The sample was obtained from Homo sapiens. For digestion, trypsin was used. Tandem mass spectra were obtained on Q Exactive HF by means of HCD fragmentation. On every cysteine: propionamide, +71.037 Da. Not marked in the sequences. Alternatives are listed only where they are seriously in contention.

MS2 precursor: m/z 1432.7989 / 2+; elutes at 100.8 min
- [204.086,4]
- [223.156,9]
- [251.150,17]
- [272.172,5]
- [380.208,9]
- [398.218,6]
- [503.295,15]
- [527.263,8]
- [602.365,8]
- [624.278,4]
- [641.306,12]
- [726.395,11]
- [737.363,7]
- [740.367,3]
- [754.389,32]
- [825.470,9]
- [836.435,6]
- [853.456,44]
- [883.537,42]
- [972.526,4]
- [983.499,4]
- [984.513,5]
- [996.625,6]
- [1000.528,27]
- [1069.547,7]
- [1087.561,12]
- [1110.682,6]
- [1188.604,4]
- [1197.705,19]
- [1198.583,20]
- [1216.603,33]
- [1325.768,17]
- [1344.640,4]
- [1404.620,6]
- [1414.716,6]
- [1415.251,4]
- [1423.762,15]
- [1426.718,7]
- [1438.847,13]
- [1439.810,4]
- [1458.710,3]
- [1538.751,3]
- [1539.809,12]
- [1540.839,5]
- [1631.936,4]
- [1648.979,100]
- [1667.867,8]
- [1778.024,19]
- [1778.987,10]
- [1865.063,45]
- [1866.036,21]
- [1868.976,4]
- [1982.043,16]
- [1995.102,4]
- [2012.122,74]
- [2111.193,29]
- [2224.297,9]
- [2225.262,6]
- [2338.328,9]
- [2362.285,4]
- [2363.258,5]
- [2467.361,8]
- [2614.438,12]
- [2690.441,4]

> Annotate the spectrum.
503.295 -> y4, 602.365 -> y5 +V, 883.537 -> y8 +PAL, 996.625 -> y9 +L, 1110.682 -> y10 +N, 1197.705 -> y11 +S, 1325.768 -> y12 +Q, 1438.847 -> y13 +L, 1648.979 -> y15 +PL, 1778.024 -> y16 +E, 1865.063 -> y17 +S, 2012.122 -> y18 +F, 2111.193 -> y19 +V, 2224.297 -> y20 +L, 2338.328 -> y21 +N, 2467.361 -> y22 +E, 2614.438 -> y23 +F, 251.150 -> b2 +HL, 398.218 -> b3 +F, 527.263 -> b4 +E, 641.306 -> b5 +N, 754.389 -> b6 +L, 853.456 -> b7 +V, 1000.528 -> b8 +F, 1087.561 -> b9 +S, 1216.603 -> b10 +E, 1539.809 -> b13 +PLL, 1667.867 -> b14 +Q, 1868.976 -> b16 +SN, 1982.043 -> b17 +L, 2362.285 -> b21, 2690.441 -> b24 +SQI, 1631.936 -> y15-NH3, 1995.102 -> y18-NH3, 380.208 -> b3-H2O, 624.278 -> b5-NH3, 737.363 -> b6-NH3, 836.435 -> b7-NH3, 983.499 -> b8-NH3, 1069.547 -> b9-H2O, 1198.583 -> b10-H2O, 223.156 -> a2, 726.395 -> a6, 825.470 -> a7, 1188.604 -> a10

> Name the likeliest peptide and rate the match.
1. HLFENLVFSEPLLQSNLPALVSQIR (secure, 99%)

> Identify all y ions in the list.
y4, y5, y8, y9, y10, y11, y12, y13, y15, y16, y17, y18, y19, y20, y21, y22 and y23.

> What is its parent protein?
Protein FAM193A (FAM193A, P78312), residues 73 to 97.

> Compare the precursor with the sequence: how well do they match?
+8.2 ppm, based on a calculated m/z of 1432.7871.

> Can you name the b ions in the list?
b2, b3, b4, b5, b6, b7, b8, b9, b10, b13, b14, b16, b17, b21 and b24.